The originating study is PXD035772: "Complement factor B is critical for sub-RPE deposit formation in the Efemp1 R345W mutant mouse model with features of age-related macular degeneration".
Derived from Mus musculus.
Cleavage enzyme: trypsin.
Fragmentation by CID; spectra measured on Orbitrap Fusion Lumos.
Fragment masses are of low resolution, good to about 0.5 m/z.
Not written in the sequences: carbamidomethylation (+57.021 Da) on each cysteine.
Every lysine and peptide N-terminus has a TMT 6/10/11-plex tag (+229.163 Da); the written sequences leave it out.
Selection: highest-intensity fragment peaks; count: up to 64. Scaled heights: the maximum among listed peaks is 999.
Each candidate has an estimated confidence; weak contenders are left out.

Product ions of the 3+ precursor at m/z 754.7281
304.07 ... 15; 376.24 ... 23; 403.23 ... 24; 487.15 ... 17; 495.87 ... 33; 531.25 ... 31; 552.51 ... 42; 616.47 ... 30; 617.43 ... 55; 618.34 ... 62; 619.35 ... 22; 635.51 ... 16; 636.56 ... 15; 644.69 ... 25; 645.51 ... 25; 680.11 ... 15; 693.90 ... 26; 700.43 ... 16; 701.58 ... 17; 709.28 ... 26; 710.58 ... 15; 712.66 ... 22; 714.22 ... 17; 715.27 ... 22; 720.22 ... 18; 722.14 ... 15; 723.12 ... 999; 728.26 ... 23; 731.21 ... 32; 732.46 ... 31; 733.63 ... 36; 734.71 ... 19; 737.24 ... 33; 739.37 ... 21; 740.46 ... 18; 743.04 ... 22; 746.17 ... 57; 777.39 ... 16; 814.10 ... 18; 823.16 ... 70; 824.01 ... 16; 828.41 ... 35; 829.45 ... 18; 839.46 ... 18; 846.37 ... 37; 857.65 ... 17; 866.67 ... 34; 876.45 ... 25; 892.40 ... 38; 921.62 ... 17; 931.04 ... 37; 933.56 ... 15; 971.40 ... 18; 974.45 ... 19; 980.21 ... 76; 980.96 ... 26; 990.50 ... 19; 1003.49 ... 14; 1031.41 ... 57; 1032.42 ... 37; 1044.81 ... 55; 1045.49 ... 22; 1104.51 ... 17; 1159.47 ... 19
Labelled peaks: 403.23 -> y3, 731.21 -> y6, 846.37 -> y7, 1031.41 -> y9, 693.90 -> y13(2+), 876.45 -> b5, 616.47 -> b9(2+), 828.41 -> y7-H2O, 829.45 -> y7-H2O iso1, 1032.42 -> y9 iso1
Peptide call: W(kyn)QSQLGGLQGQDLSQVER, 85%; alternatively other, 15%
Elemental formula: C93[13C]4H157N28[15N]O33 | Calculated monoisotopic mass: 2261.1603 Da | Error: +1.0 ppm | Intensity explained: 12% | Cleavages seen: 5 of 17 | Protein match: Laminin subunit alpha-5 (Lama5, Q61001) | Protein positions: 2662-2679 | Observed mass: 2261.162 Da